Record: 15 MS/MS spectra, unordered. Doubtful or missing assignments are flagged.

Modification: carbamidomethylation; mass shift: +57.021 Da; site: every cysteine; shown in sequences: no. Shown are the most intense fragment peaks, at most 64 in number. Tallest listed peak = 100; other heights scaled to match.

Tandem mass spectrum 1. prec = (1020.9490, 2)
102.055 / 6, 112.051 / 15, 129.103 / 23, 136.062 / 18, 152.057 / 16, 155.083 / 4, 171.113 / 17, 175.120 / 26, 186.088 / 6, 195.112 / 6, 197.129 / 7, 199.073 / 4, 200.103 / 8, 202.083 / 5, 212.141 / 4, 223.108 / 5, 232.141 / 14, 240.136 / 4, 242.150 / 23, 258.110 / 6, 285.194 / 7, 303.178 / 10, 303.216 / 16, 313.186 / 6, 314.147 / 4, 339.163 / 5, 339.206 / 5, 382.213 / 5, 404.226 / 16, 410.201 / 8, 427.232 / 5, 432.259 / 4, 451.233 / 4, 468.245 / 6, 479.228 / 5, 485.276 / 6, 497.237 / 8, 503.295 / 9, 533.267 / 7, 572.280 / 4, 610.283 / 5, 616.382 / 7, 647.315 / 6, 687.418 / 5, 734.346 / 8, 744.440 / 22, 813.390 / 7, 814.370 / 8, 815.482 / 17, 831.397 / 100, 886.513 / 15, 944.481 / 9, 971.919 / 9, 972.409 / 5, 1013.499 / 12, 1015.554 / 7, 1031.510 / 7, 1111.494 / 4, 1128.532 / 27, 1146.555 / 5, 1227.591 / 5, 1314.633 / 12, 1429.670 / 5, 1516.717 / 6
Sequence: LGAANSDSVDS(+79.97)LPSNETAGR - 0.90; else LGAANSDS(+79.97)VDSLPSNETAGR - 0.05
The peaks do not settle the modification site.
Mods: phosphorylation on S11
Explained intensity: 57%
Residues the ladder does not order: L1-G2, S6-D10
What each peak is for the leading candidate:
102.055  imm(E)
171.113  b2
175.120  y1
186.088  int. AN
200.103  int. GAA
202.083  int. NS
232.141  y2
242.150  b3
285.194  a4
303.178  y3
313.186  b4
314.147  int. GAAN
404.226  y4
410.201  b5-NH3
427.232  b5
497.237  b6-NH3
533.267  y5
647.315  y6
734.346  y7
813.390  y8-H2O
814.370  y8-NH3
831.397  y8
944.481  y9
1013.499  y10-H3PO4
1111.494  y10
1128.532  y11-H3PO4
1227.591  y12-H3PO4
1314.633  y13-H3PO4
1429.670  y14-H3PO4

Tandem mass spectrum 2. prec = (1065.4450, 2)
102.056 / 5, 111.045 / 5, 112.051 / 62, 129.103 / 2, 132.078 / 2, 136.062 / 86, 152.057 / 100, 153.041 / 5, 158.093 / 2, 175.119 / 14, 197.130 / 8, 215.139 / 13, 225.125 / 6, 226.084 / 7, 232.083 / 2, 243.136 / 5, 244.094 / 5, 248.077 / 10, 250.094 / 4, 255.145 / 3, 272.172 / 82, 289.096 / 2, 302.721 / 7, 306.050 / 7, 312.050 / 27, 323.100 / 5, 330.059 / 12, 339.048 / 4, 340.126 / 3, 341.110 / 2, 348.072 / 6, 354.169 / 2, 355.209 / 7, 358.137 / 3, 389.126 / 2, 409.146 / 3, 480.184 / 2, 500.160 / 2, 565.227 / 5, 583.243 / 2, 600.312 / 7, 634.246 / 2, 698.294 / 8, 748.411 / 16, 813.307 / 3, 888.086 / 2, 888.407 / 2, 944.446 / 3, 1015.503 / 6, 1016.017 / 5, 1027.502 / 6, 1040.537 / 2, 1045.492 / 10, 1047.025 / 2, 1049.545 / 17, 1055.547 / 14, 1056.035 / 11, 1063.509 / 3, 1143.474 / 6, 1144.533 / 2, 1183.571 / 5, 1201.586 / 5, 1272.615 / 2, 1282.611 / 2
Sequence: EIENNCAGVTTQDGTST(+79.97)PR - 0.95
Mods: phosphorylation on T17
Explained intensity: 29%
Residues the ladder does not order: E1-I2, E3-V9, T10-Q12, G14-T17
What each peak is:
102.056  a1
158.093  y1-NH3
175.119  y1
215.139  a2
225.125  b2-H2O
243.136  b2
255.145  y2-NH3
272.172  y2
289.096  int. CAG
340.126  int. ENN-H2O
354.169  b3-H2O
355.209  y3-H3PO4
358.137  int. ENN
389.126  int. NNC
583.243  b5-NH3
600.312  y6-H3PO4
698.294  y6
813.307  y7
944.446  y9-H3PO4
1045.492  y10-H3PO4
1143.474  y10
1201.586  y12-H3PO4
1272.615  y13-H3PO4

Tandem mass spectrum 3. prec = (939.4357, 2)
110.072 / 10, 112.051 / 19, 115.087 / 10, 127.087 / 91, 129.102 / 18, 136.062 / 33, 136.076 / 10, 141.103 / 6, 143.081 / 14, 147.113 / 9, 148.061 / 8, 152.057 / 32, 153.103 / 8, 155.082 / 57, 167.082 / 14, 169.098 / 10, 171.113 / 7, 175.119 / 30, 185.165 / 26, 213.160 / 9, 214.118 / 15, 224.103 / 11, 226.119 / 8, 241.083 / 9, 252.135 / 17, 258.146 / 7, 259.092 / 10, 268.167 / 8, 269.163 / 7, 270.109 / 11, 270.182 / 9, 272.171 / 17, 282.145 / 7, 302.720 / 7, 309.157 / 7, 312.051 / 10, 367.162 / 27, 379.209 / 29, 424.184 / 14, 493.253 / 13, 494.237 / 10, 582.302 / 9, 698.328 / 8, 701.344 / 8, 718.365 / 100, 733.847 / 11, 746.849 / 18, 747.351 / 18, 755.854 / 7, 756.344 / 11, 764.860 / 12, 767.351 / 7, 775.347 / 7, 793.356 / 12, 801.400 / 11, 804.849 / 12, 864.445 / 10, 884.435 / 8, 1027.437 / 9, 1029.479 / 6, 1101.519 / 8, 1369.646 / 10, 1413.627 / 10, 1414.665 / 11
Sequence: LVGPPGDAGNTT(+79.97)PQNGFR - 0.85
Mods: phosphorylation on T12
Explained intensity: 32%
Residues the ladder does not order: L1-V2, P4-T12, P13-Q14, G16-F17
What each peak is:
175.119  y1
185.165  a2
213.160  b2
252.135  int. GPP
270.109  int. PGD
270.182  b3
309.157  int. GPPG
367.162  int. PPGD
379.209  y3
493.253  y4
701.344  y6-NH3
718.365  y6
755.854  y15-H3PO4++
801.400  y7-H3PO4
804.849  y15++

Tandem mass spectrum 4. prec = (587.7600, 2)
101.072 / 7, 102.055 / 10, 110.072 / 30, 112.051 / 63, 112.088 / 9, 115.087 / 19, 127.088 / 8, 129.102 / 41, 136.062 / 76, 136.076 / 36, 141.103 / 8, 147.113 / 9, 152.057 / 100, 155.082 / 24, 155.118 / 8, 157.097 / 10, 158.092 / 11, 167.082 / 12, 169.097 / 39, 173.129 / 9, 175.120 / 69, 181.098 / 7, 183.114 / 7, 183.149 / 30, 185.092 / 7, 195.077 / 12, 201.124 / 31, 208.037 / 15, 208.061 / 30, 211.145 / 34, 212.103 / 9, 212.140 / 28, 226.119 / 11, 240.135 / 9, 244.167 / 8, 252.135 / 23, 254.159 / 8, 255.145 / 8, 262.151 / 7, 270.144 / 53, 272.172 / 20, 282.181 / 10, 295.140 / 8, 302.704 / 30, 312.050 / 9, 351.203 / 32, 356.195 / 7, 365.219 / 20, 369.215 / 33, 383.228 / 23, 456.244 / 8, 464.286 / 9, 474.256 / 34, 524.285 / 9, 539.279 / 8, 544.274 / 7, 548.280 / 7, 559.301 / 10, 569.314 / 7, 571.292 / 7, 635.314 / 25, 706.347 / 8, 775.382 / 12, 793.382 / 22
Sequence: TS(+79.97)LSASASTNR - 0.75; else T(+79.97)SLSASASTNR - 0.10
The peaks do not settle the modification site.
What each peak is for the leading candidate:
112.088  imm(R-NH3)
158.092  y1-NH3
175.120  y1
548.280  y5
635.314  y6
706.347  y7
775.382  y8-H2O
793.382  y8

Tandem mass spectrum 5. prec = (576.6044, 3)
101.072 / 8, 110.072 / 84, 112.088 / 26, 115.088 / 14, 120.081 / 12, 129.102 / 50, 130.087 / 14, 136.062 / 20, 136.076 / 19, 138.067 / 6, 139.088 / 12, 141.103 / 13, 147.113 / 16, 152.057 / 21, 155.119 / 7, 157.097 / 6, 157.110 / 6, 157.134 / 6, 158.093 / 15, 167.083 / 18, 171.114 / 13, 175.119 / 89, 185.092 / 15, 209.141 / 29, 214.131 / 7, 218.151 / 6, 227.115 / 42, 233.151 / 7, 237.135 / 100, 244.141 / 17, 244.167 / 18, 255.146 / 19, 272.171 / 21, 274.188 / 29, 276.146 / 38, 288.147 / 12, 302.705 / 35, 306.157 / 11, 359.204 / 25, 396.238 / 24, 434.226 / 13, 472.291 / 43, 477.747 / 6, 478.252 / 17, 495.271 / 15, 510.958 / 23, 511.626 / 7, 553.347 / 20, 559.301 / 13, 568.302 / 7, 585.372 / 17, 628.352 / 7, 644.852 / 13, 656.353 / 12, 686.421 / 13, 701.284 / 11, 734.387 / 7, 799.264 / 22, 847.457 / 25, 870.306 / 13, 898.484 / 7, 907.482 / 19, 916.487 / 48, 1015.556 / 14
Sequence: RGS(+79.97)TDSDAATTIISPR - 0.45; else RGSTDS(+79.97)DAATTIISPR - 0.30; else RGST(+79.97)DSDAATTIISPR - 0.25
The peaks do not settle the modification site.
What each peak is for the leading candidate:
112.088  imm(R-NH3)
157.110  y1-H2O
158.093  y1-NH3
175.119  y1
214.131  b2
255.146  y2-NH3
272.171  y2
359.204  y3
472.291  y4
585.372  y5
686.421  y6
701.284  b7-H3PO4
799.264  b7
870.306  b8

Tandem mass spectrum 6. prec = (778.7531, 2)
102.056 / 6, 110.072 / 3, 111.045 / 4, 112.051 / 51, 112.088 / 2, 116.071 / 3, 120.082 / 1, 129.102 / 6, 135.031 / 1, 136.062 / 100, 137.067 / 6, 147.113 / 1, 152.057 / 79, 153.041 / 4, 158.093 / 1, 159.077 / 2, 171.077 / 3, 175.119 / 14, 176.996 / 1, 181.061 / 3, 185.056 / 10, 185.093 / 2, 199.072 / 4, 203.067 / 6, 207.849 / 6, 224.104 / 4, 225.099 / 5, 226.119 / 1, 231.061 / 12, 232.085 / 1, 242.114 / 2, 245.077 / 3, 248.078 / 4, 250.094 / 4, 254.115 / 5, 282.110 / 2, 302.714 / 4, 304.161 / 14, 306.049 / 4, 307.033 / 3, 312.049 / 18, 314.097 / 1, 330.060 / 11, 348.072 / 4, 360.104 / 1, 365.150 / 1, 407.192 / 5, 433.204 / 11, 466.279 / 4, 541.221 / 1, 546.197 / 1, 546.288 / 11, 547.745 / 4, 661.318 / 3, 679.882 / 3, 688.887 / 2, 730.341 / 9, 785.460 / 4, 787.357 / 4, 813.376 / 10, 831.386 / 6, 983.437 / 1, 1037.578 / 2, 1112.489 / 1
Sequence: S(+79.97)ESES(+79.97)VSEEEER - 0.45; else S(+79.97)ESESVS(+79.97)EEEER - 0.20; else S(+79.97)ES(+79.97)ESVSEEEER - 0.05; else SES(+79.97)ES(+79.97)VSEEEER - 0.05
The peaks do not settle the modification site.
What each peak is for the leading candidate:
102.056  imm(E)
112.088  imm(R-NH3)
158.093  y1-NH3
175.119  y1
199.072  b2-H3PO4
304.161  y2
433.204  y3

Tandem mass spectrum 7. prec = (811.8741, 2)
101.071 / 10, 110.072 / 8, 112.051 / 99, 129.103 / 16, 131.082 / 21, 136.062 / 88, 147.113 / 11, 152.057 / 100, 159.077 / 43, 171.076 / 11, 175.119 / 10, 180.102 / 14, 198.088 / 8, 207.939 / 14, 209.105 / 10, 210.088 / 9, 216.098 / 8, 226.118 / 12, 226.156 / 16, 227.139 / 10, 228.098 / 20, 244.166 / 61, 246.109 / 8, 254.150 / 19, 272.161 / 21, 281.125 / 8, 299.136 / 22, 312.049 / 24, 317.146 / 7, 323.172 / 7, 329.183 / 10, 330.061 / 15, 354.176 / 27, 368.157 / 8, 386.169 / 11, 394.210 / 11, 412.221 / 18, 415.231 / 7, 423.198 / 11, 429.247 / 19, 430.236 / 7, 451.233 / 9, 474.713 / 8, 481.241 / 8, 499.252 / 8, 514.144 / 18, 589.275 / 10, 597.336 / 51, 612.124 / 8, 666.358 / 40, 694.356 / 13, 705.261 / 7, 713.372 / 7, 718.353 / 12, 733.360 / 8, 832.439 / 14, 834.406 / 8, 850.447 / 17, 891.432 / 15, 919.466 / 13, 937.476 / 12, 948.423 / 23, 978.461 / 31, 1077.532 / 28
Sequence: SALGTSASPSS(+79.97)PAGQPK - 0.90; else SALGTSASPS(+79.97)SPAGQPK - 0.05
The peaks do not settle the modification site.
Mods: phosphorylation on S11
Explained intensity: 42%
Residues the ladder does not order: S1-A2, T5-S8, P9-S11, P12-A13, G14-Q15
What each peak is for the leading candidate:
101.071  imm(Q)
129.103  y1-H2O
131.082  a2
147.113  y1
159.077  b2
226.118  int. PAG
226.156  y2-H2O
227.139  y2-NH3
228.098  int. GTS-H2O
244.166  y2
246.109  int. GTS
254.150  b3-H2O
272.161  b3
317.146  int. GTSA
329.183  b4
354.176  int. PAGQ
412.221  b5-H2O
429.247  y4
451.233  int. PAGQP
474.713  y9++
499.252  b6-H2O
597.336  y6
666.358  y7-H3PO4
850.447  y9-H3PO4
937.476  y10-H3PO4
948.423  y9

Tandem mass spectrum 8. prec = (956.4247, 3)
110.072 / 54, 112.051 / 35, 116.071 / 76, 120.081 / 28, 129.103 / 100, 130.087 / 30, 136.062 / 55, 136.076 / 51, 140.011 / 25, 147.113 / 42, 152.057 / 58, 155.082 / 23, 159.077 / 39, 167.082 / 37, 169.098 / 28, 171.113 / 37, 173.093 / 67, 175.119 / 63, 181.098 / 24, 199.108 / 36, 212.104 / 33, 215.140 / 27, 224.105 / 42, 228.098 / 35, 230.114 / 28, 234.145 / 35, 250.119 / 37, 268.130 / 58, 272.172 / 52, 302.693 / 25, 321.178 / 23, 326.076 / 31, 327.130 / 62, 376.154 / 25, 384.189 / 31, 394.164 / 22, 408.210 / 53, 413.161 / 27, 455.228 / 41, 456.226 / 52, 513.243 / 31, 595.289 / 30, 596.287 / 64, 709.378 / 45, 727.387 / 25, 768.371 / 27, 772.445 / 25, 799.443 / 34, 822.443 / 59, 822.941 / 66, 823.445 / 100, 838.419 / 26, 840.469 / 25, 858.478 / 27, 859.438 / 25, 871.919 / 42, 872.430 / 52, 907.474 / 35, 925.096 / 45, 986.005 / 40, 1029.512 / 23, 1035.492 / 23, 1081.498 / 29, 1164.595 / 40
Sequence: TGS(+79.97)PTSTSPNDPTSAGAIRS(+79.97)PFGLSSSK - 0.50; else TGS(+79.97)PTSTSPNDPTS(+79.97)AGAIRSPFGLSSSK - 0.25; else TGS(+79.97)PTSTSPNDPT(+79.97)SAGAIRSPFGLSSSK - 0.05
The peaks do not settle the modification site.
What each peak is for the leading candidate:
120.081  imm(F)
129.103  y1-H2O
130.087  y1-NH3
147.113  y1
159.077  b2
228.098  b3-H3PO4
234.145  y2
321.178  y3
326.076  b3
327.130  int. PND
408.210  y4
822.443  y8
822.941  y17-H3PO4++
823.445  y17-H3PO4++ isotope
986.005  y20-H3PO4++
1029.512  y21-H3PO4++

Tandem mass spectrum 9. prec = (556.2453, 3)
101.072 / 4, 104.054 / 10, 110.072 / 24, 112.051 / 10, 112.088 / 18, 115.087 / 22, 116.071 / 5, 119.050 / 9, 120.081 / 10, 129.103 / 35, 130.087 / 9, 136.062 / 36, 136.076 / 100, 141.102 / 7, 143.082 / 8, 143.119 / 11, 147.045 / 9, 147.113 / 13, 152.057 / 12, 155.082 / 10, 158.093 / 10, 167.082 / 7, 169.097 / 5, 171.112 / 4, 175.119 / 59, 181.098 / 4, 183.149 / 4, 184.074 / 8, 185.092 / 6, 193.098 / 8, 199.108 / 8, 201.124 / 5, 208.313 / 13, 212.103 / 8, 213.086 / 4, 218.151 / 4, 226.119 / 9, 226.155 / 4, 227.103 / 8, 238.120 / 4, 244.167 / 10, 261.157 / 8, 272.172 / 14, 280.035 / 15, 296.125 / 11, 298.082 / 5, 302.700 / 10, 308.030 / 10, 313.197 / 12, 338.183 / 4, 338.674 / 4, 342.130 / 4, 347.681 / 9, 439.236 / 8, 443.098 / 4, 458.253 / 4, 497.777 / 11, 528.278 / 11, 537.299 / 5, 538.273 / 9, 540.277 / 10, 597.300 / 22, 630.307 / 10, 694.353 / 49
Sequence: AAGIEDIEGT(+79.97)PDAEAK - 0.90
Mods: phosphorylation on T10
Explained intensity: 13%
Residues the ladder does not order: G3-T10, P11-E14
What each peak is:
115.087  a2
129.103  y1-H2O
130.087  y1-NH3
143.082  b2
147.113  y1
201.124  y2-NH3
218.151  y2
630.307  y6

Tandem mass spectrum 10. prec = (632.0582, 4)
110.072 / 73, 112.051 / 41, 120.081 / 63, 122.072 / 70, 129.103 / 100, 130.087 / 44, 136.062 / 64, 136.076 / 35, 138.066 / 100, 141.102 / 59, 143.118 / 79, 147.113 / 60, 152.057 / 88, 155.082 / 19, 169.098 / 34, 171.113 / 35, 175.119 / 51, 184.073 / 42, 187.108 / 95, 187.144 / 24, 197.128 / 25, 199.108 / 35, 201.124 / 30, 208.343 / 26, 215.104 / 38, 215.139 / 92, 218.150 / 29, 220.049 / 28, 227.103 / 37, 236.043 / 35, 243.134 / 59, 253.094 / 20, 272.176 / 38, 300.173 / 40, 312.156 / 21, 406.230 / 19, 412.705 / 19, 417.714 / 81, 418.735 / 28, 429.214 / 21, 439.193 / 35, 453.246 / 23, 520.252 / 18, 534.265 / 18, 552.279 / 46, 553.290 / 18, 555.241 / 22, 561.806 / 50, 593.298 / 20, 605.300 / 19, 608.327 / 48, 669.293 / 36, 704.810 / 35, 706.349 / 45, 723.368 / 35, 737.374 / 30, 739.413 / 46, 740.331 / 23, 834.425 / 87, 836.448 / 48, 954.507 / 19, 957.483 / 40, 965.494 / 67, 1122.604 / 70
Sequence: LTDYKSS(+79.97)PHVEAAVIPETTSTAK - 0.60; else LTDY(+79.97)KSSPHVEAAVIPETTSTAK - 0.20; else LTDYKS(+79.97)SPHVEAAVIPETTSTAK - 0.15
The peaks do not settle the modification site.
What each peak is for the leading candidate:
110.072  imm(H)
129.103  y1-H2O
130.087  y1-NH3
136.076  imm(Y)
147.113  y1
187.144  a2
197.128  b2-H2O
201.124  y2-NH3
215.139  b2
218.150  y2
312.156  b3-H2O
406.230  y4
417.714  y8++
534.265  int. PHVEA
555.241  b9++
608.327  y6
669.293  b11++
704.810  b12++
737.374  y7
740.331  b13++
834.425  y8

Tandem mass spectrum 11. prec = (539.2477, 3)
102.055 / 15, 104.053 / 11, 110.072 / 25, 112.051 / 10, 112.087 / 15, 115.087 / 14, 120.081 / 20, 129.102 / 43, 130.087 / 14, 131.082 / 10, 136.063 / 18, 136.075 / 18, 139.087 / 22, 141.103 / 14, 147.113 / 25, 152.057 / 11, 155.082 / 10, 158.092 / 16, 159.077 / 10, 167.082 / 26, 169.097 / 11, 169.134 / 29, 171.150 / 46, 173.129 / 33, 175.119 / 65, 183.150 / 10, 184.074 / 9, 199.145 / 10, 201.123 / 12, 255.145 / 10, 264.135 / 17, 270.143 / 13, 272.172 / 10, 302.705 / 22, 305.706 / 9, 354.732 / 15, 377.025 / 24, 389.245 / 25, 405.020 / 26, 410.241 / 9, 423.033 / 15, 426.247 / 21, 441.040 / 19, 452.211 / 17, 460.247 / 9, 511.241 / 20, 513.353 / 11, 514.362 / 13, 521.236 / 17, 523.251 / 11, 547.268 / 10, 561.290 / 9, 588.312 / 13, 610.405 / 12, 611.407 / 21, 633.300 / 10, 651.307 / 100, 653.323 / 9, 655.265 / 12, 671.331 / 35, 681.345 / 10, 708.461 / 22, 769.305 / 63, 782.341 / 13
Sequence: RSS(+79.97)LMNPVGASSSSR - 0.50; else RS(+79.97)SLMNPVGASSSSR - 0.40
The peaks do not settle the modification site.
What each peak is for the leading candidate:
104.053  imm(M)
112.087  imm(R-NH3)
158.092  y1-NH3
175.119  y1
426.247  b4-H3PO4
523.251  y5
633.300  y7-H2O
651.307  y7
655.265  b5
671.331  b6-H3PO4
769.305  b6

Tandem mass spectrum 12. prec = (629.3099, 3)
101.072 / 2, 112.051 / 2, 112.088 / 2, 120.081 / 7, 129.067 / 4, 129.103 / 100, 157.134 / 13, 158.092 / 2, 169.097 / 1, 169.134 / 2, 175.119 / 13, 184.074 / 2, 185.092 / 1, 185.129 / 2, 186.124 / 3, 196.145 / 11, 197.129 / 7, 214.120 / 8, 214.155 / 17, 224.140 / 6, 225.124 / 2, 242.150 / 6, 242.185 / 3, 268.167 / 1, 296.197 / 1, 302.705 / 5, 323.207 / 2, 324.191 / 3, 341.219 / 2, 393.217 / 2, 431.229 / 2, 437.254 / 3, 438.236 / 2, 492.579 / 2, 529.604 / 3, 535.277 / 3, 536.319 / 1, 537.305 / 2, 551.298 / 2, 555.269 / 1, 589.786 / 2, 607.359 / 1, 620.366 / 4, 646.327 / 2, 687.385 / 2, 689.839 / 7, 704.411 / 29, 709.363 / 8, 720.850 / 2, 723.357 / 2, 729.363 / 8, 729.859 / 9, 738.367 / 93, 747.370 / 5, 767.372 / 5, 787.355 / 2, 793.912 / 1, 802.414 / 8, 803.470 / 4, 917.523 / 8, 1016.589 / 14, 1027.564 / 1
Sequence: ALKPSLS(+79.97)REDSAASFAR - 0.95
Mods: phosphorylation on S7
Explained intensity: 37%
Residues the ladder does not order: A1-L2, P4-S7, R8-D10, S11-A12, A13-S14, F15-A16
What each peak is:
112.088  imm(R-NH3)
120.081  imm(F)
157.134  a2
158.092  y1-NH3
175.119  y1
185.129  b2
197.129  b4-NH3++
296.197  b3-NH3
393.217  y3
551.298  y5
555.269  y10++
589.786  y11-H3PO4++
646.327  y12-H3PO4++
689.839  y13-H3PO4++
709.363  y7
738.367  y14-H3PO4++
787.355  y14++
802.414  y15-H3PO4++

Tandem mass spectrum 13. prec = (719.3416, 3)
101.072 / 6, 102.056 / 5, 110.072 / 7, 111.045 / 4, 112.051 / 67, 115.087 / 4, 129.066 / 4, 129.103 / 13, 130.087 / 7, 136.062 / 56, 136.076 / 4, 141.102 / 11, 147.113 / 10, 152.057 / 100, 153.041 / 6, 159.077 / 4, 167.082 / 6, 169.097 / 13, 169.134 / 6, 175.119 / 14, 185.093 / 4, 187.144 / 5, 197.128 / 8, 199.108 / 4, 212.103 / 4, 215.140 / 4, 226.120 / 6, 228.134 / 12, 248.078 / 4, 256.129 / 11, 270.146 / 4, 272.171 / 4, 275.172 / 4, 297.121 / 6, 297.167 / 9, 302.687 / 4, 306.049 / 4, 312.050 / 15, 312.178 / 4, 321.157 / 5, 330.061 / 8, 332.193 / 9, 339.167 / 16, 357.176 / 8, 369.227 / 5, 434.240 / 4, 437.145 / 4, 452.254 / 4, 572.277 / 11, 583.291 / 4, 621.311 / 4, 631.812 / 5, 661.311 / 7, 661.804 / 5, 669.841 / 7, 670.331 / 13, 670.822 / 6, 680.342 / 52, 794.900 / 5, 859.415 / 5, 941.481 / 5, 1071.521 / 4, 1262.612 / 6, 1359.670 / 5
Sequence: S(+79.97)SVTISAAPPSHNANGGPVGGAK - 0.50; else SS(+79.97)VTISAAPPSHNANGGPVGGAK - 0.25; else SSVT(+79.97)ISAAPPSHNANGGPVGGAK - 0.10
The peaks do not settle the modification site.
What each peak is for the leading candidate:
110.072  imm(H)
129.103  y1-H2O
130.087  y1-NH3
147.113  y1
212.103  int. GGP
256.129  b3-H3PO4
275.172  y3
332.193  y4
357.176  b4-H3PO4
437.145  b4-H2O
583.291  y13++
631.812  y14++
680.342  y15++
794.900  y18++
941.481  y11
1262.612  y14
1359.670  y15

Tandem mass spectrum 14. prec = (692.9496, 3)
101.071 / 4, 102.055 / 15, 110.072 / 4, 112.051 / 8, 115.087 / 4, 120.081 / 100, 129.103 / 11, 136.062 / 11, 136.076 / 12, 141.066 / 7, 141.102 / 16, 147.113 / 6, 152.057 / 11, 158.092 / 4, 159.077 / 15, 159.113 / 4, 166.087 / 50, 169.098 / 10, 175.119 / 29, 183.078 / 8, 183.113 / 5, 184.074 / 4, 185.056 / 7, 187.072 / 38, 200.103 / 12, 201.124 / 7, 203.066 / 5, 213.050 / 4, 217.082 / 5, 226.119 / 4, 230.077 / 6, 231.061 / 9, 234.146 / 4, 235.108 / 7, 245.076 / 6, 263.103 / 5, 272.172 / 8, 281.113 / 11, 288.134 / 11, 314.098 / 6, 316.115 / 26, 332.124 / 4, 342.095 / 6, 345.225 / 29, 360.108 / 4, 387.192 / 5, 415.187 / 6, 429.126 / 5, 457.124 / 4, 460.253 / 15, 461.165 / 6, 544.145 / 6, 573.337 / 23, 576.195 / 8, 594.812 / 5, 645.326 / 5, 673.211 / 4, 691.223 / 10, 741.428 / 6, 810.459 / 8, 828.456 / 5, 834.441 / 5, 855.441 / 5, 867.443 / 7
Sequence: AQNDDFDDETSS(+79.97)VIDGLR - 0.75; else AQNDDFDDETS(+79.97)SVIDGLR - 0.10
The peaks do not settle the modification site.
What each peak is for the leading candidate:
101.071  imm(Q)
102.055  imm(E)
120.081  imm(F)
158.092  y1-NH3
175.119  y1
183.078  b2-NH3
200.103  b2
345.225  y3
460.253  y4
573.337  y5
741.428  y7-H3PO4
828.456  y8-H3PO4

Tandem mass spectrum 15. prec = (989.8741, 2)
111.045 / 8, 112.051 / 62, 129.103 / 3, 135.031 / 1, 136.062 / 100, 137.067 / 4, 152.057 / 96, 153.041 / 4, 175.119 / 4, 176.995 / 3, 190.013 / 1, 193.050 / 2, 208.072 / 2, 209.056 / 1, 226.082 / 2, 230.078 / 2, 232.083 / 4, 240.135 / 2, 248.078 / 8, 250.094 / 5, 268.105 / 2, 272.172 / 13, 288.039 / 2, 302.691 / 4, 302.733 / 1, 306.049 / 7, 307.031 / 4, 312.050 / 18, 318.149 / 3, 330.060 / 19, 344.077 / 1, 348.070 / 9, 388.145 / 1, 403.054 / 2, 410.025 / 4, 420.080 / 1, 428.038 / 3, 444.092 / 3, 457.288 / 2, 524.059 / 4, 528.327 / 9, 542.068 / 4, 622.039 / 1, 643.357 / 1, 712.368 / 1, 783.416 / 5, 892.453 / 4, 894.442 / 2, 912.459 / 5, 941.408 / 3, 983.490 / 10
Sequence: ASNDDES(+79.97)VAEAS(+79.97)DAGKPR - 0.70; else AS(+79.97)NDDESVAEAS(+79.97)DAGKPR - 0.20
The peaks do not settle the modification site.
What each peak is for the leading candidate:
175.119  y1
272.172  y2
388.145  b4
457.288  y4
528.327  y5
643.357  y6
712.368  y7-H3PO4
783.416  y8-H3PO4
912.459  y9-H3PO4
983.490  y10-H3PO4

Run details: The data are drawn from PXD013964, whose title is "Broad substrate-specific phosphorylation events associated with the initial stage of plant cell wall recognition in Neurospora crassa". Biological source: Neurospora crassa. Cleaved with trypsin. Source instrument: Q Exactive.